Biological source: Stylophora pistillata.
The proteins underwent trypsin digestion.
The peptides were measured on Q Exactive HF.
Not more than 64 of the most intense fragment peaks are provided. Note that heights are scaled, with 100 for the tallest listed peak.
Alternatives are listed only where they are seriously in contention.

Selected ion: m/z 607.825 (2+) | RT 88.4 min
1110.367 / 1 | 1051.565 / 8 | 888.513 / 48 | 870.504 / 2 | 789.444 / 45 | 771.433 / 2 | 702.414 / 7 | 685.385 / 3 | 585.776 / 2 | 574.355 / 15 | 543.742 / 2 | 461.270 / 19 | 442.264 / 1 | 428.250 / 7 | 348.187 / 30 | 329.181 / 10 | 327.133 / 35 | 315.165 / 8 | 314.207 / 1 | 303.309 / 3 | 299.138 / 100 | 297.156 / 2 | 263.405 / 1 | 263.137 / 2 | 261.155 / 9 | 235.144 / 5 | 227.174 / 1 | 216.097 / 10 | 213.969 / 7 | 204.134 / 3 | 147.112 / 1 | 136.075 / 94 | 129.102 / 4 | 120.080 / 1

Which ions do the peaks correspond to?
y1 (147.112), y2 (204.134), y3 (261.155), y4 (348.187), y5 (461.270), y6 (574.355), y7 (702.414), y8 (789.444), y9 (888.513), b2 (327.133), y1-H2O (129.102), y7-NH3 (685.385), y8-H2O (771.433), y9-H2O (870.504), a2 (299.138), int SQ (216.097), int II (227.174), int YV-CO (235.144), int YV (263.137), int VSQ-H2O (297.156), int IIS (314.207), int VSQ (315.165), int SQI (329.181), int VSQI (428.250), int SQII (442.264), immonium Y (136.075)

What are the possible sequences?
* YYVSQIISGGK	99%

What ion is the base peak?
The annotation at m/z 299.138 is a2, which stands for the first 2 residues (YY), charge 1+, minus CO.

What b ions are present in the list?
b2.

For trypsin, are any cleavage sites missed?
None.